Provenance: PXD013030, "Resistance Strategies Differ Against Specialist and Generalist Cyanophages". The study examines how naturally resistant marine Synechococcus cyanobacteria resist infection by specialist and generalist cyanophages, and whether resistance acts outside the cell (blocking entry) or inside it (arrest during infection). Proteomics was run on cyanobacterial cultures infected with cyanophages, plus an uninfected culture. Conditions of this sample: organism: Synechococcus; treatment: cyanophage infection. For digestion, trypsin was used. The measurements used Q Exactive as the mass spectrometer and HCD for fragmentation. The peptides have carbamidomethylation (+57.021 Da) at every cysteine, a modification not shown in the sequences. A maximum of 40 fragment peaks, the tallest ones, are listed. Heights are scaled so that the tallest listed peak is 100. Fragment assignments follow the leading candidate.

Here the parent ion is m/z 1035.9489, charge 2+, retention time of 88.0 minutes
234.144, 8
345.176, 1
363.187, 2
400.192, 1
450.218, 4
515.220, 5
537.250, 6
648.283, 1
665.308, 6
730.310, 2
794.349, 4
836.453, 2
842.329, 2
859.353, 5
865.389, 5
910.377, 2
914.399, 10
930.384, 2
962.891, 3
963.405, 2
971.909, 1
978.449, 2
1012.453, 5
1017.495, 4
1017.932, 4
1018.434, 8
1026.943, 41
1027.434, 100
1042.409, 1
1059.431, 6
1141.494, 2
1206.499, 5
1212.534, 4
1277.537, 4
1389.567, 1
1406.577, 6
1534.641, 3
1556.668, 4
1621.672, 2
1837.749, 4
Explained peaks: p-NH3(2+) = 1027.434, p-H2O(2+) = 1026.943, y17(2+) = 914.399, y2 = 234.144, b10 = 1059.431, b13 = 1406.577, y5 = 537.250, y6 = 665.308, y9 = 1012.453, y8 = 865.389, b11 = 1206.499, b4 = 515.220, b8 = 859.353, y7 = 794.349, b17 = 1837.749, b12 = 1277.537, y11 = 1212.534, y4 = 450.218, y15 = 1556.668, b14 = 1534.641, b18(2+) = 962.891, b7 = 730.310, y10 = 1141.494, b17-H2O(2+) = 910.377, b15 = 1621.672, y18-NH3(2+) = 963.405, y3 = 363.187, b9 = 930.384, b8-NH3 = 842.329, y6-NH3 = 648.283, y18(2+) = 971.909, y3-H2O = 345.176, b3 = 400.192, b10-NH3 = 1042.409
Proposed sequence: QDRDSGAEAEFAEQSSESK
Confidence: high
Chemical formula: C82H127N25O38
Error: +2.8 ppm
Bond coverage: 16 of 18
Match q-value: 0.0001